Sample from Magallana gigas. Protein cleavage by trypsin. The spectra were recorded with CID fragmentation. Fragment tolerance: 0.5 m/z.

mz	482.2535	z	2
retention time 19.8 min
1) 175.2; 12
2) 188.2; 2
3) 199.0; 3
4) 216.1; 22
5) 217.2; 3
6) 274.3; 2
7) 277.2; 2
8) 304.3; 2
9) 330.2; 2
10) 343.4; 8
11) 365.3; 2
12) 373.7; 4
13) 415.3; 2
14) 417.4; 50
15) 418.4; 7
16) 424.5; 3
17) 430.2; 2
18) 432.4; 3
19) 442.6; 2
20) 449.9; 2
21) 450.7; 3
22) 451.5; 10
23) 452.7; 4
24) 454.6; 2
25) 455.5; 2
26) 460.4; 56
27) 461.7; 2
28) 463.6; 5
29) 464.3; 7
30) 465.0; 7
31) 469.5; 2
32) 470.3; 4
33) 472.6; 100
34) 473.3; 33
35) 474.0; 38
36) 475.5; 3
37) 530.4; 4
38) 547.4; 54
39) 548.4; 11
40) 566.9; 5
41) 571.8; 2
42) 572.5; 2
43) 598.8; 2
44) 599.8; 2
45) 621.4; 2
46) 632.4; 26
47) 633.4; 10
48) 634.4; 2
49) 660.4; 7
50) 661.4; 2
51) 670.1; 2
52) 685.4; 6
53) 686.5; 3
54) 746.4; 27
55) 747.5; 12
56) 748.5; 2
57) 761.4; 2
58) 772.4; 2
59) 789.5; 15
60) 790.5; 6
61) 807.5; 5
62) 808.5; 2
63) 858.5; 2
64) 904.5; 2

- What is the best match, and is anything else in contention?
  * RFQDIER (confidence 0.98)

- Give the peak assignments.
  m/z 547.4: b4
m/z 417.4: y3
m/z 632.4: a5
m/z 789.5: b6
m/z 175.2: y1
m/z 548.4: b4 isotope
m/z 418.4: y3 isotope
m/z 807.5: y6
m/z 530.4: b4-NH3
m/z 432.4: b3
m/z 772.4: b6-NH3
m/z 808.5: y6 isotope

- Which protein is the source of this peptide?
  EF-hand calcium-binding domain-containing protein 6 (CGI_10014601, K1PYF0), residues 652 to 658; number of other genes with the same peptide: 3.

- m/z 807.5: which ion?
  The annotation at m/z 807.5 is y6, which stands for the last 6 residues (FQDIER), charge 1+.

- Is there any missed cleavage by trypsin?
  No cut occurred after R1, so the count is 1.